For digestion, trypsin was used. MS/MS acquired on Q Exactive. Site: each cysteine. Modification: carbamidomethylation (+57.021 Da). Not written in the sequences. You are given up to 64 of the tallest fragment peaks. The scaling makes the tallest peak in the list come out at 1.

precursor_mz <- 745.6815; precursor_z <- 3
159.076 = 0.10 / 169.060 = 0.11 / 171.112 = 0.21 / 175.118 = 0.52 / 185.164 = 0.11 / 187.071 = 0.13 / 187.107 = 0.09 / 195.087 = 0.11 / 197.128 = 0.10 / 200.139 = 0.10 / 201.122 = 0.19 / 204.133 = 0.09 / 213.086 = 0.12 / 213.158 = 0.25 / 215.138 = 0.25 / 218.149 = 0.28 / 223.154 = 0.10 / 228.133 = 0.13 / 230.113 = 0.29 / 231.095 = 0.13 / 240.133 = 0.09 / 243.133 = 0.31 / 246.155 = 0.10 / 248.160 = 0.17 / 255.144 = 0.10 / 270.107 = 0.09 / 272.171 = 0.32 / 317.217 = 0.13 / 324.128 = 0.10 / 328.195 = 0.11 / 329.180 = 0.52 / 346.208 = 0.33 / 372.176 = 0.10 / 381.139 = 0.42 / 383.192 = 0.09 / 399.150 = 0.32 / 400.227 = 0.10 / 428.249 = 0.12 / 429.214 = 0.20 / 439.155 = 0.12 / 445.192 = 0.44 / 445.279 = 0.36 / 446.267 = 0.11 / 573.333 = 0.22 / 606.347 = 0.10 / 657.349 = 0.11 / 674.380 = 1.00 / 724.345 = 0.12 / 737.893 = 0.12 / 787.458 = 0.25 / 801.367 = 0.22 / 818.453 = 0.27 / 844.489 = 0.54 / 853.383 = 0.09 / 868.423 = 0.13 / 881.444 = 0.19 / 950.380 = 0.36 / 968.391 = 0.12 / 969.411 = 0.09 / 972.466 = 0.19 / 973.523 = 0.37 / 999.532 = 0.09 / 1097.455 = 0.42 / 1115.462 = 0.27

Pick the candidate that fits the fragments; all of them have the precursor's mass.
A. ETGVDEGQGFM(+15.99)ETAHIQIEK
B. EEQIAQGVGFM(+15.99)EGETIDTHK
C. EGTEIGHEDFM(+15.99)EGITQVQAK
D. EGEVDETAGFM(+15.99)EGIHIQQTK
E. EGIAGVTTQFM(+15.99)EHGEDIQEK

C

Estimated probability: 99%
Matched peaks:
mz,ion
218.15,y2
346.21,y3
445.28,y4
573.33,y5
674.38,y6
787.46,y7
844.49,y8
973.52,y9
187.07,b2
968.39,b9
1115.46,b10
200.14,y2-H2O
201.12,y2-NH3
328.20,y3-H2O
329.18,y3-NH3
428.25,y4-NH3
657.35,y6-NH3
169.06,b2-H2O
270.11,b3-H2O
399.15,b4-H2O
950.38,b9-H2O
1097.46,b10-H2O
159.08,a2
724.35,precursor-CH4SO 3+
171.11,IG internal
195.09,GH internal
197.13,IT-H2O internal
213.09,TE-H2O internal
215.14,IT internal
228.13,QV internal
230.11,TQ internal
231.10,TE internal
243.13,EI internal
324.13,GHE internal
439.16,GHED internal